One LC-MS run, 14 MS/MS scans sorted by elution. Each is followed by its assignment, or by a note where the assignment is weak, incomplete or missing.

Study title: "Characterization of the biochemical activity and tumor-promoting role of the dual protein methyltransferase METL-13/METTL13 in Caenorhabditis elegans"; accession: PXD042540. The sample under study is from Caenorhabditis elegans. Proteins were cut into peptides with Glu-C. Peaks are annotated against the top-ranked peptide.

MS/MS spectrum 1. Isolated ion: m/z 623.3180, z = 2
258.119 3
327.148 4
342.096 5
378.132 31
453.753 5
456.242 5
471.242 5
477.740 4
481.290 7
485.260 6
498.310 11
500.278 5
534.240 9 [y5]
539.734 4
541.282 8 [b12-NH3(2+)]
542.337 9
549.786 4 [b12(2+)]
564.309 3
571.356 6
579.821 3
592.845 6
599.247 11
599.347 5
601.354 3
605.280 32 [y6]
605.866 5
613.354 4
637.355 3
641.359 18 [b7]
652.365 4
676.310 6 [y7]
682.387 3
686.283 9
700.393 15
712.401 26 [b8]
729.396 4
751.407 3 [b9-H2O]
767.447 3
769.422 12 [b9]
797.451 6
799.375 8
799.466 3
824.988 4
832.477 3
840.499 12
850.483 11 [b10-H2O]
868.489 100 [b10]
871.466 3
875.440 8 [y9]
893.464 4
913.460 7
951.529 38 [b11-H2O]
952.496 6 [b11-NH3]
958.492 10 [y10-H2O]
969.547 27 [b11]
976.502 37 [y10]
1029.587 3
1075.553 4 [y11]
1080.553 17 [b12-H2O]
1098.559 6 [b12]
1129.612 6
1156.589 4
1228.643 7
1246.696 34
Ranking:
* [Acetyl]-GAVTKAAAGVTEE (confidence 0.50)
* something else (confidence 0.50)

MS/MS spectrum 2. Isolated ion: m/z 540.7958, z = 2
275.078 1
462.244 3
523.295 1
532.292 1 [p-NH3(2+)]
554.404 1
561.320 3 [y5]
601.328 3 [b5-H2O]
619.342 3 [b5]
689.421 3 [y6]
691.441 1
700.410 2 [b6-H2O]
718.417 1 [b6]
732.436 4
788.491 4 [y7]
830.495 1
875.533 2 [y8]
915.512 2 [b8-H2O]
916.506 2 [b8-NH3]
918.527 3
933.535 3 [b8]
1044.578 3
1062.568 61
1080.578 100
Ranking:
* [Acetyl]-YSVKVVKSE (confidence 0.40)
* something else (confidence 0.60)

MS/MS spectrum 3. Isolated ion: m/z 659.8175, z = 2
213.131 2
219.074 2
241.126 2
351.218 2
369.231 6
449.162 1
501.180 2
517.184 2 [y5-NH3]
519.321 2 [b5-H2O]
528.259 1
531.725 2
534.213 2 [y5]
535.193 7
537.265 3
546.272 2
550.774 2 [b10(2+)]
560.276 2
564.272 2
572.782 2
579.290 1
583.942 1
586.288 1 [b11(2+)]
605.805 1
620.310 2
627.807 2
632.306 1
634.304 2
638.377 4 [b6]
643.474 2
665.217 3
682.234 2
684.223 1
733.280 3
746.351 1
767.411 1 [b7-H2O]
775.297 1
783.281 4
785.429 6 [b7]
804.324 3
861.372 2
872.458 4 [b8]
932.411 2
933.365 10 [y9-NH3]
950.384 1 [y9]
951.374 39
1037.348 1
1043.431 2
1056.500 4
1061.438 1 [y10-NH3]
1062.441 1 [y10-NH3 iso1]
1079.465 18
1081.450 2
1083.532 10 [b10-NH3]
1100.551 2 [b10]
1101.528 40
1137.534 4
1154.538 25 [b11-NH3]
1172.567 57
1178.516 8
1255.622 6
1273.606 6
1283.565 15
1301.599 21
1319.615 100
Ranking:
* [Acetyl]-VVKPATM[Oxidation]SNNAE (confidence 0.85)
* something else (confidence 0.15)

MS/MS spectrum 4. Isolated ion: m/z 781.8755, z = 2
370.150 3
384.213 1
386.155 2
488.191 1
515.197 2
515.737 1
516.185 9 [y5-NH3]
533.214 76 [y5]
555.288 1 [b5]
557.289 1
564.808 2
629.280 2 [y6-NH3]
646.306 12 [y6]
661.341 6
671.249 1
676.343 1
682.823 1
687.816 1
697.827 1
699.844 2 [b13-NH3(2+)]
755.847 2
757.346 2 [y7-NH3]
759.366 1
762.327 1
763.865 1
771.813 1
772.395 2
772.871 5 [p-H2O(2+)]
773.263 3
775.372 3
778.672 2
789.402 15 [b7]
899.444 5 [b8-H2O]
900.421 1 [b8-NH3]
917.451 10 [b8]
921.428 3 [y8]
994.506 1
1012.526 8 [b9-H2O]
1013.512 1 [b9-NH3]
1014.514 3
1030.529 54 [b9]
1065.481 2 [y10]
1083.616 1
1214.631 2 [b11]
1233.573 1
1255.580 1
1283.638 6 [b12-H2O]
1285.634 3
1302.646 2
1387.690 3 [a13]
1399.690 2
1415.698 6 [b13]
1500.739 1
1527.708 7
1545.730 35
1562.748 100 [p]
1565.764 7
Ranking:
* [Acetyl]-AQQKGSFQLPSSNE (confidence 0.80)
* something else (confidence 0.20)

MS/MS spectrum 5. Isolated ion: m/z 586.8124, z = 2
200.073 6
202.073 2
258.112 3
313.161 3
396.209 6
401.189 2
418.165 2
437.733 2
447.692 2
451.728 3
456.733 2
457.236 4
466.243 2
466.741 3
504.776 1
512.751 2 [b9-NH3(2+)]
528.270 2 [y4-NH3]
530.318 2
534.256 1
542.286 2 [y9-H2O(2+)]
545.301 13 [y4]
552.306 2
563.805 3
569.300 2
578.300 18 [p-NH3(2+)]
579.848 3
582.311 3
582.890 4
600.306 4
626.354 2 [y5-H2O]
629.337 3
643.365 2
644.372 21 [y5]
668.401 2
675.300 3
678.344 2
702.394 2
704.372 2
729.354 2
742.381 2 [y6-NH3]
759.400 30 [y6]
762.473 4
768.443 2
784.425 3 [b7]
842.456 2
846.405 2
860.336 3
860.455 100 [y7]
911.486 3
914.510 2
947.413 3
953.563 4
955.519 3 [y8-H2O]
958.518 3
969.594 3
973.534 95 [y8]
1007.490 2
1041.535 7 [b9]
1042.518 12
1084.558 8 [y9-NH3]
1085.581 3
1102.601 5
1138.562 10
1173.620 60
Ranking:
* AQITDVRQEI (confidence 0.99)

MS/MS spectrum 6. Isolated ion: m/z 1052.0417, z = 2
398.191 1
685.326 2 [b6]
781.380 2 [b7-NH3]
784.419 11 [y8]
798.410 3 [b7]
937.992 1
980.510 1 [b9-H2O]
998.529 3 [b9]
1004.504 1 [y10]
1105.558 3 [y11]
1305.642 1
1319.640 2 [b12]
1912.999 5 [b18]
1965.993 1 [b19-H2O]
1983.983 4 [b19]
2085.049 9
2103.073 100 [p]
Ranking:
* TQVNQNITVTGYPGDKPVAT (confidence 0.90)

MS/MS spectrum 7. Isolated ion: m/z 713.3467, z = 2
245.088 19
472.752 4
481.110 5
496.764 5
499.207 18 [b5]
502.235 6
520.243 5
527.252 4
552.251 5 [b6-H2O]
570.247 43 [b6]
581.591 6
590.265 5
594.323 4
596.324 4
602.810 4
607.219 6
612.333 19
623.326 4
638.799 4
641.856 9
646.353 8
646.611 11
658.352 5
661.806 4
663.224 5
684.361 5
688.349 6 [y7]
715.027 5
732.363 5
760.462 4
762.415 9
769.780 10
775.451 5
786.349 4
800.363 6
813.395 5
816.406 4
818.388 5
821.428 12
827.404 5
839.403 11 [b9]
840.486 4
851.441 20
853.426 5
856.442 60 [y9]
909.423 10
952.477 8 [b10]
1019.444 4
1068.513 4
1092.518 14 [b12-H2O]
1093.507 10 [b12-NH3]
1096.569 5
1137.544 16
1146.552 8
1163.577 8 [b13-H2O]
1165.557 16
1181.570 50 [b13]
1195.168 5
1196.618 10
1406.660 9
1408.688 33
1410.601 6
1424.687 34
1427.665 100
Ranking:
* SNEPAAPATLSAAPE (confidence 0.90)

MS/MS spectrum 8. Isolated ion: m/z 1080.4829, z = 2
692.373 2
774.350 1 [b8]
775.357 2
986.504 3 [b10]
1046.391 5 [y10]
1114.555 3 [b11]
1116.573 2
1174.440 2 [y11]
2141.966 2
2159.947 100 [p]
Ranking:
* SRMDAGGVVIQPVDEDDGGNE (confidence 0.60)
* something else (confidence 0.40)

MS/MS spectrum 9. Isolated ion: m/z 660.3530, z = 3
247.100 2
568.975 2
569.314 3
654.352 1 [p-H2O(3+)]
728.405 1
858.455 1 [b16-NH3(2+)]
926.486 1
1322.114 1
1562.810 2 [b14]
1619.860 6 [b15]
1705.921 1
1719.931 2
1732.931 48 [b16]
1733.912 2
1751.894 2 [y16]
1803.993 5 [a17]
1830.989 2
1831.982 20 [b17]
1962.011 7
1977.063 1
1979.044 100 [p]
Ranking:
* KVEDFPKFLKSGDAGIVE (confidence 0.40)
* something else (confidence 0.60)

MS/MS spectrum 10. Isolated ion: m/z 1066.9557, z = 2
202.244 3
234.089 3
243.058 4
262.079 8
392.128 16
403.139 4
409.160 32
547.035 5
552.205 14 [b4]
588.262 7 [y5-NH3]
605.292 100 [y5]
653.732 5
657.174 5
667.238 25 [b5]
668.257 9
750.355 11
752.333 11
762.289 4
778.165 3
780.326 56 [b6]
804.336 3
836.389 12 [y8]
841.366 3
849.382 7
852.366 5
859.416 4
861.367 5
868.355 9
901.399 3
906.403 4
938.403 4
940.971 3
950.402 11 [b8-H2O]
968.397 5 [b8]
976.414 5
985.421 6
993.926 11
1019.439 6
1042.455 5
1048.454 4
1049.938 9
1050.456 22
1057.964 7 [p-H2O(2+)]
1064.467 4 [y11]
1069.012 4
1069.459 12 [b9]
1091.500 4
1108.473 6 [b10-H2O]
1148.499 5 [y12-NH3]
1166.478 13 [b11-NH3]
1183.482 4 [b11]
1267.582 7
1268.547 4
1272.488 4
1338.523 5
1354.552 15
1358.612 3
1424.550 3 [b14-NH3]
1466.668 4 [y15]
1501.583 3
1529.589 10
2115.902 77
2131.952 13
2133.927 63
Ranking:
* [Acetyl]-AM[Oxidation]QYDLSTTGGNSGSPVFNE (confidence 0.40)
* something else (confidence 0.60)

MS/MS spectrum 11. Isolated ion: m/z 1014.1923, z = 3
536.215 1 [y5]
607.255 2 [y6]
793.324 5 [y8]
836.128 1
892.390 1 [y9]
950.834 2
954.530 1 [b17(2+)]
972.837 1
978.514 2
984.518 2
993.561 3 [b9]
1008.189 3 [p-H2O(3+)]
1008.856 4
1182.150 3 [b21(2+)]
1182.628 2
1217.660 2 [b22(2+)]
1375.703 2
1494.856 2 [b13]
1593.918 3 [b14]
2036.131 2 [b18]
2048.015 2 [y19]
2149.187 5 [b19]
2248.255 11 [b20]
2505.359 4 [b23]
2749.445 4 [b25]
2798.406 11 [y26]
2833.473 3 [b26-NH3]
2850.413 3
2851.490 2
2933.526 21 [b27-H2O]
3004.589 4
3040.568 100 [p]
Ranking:
* IEPIPKTVDPKLYVADQQLVDAADETTA (confidence 0.90)

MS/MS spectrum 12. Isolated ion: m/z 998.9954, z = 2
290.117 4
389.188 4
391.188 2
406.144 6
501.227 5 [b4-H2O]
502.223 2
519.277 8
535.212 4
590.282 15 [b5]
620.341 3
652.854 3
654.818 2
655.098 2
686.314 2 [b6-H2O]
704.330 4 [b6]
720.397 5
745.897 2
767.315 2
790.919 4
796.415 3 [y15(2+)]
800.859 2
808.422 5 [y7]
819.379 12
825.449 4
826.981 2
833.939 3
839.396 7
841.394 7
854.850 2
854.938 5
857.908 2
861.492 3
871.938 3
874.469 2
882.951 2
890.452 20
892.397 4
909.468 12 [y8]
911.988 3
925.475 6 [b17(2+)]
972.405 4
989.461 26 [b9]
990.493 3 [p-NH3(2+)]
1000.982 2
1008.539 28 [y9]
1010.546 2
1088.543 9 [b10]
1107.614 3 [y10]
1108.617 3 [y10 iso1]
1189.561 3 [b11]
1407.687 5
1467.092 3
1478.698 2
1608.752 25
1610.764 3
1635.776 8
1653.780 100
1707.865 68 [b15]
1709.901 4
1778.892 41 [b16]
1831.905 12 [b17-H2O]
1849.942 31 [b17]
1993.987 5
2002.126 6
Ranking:
* [Delta:H(2)C(2)]-DYTLANDAVVTKYQVAAE (confidence 0.85)
* something else (confidence 0.15)

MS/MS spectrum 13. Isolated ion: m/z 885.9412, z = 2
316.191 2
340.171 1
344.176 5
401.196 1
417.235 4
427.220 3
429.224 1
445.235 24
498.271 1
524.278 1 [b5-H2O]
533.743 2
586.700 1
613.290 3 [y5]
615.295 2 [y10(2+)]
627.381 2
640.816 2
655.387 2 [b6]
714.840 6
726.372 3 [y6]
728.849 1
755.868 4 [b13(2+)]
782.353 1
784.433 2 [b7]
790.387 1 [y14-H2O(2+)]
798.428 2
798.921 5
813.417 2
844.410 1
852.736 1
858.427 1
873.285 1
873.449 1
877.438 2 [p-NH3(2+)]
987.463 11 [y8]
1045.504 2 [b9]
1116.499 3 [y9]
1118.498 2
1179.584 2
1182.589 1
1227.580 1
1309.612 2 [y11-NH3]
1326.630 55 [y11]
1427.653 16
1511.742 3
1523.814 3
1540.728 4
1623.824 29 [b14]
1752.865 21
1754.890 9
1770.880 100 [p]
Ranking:
* [Delta:H(2)C(2)]-FGLTPIENM[Oxidation]LSHQLE (confidence 0.85)
* something else (confidence 0.15)

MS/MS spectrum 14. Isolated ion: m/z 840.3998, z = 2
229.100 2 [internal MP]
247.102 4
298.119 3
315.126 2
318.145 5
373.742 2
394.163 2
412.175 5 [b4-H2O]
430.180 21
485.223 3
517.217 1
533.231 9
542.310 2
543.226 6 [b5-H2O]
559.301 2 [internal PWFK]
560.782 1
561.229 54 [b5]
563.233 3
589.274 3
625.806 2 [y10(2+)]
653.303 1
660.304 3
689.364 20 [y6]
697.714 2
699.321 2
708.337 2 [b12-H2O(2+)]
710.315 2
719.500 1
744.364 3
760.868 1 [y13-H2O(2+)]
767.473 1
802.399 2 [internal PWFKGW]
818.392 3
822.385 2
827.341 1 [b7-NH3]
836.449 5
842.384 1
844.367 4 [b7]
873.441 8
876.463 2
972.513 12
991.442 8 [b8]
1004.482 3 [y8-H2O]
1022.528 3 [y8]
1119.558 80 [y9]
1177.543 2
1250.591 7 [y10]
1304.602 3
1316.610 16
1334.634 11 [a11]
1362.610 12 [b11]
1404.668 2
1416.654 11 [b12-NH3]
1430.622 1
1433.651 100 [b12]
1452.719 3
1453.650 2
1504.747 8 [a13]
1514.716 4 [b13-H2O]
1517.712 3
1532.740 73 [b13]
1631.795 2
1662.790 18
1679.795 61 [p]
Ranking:
* [Acetyl]-VSSNMPWFKGWAVE (confidence 0.75)
* something else (confidence 0.25)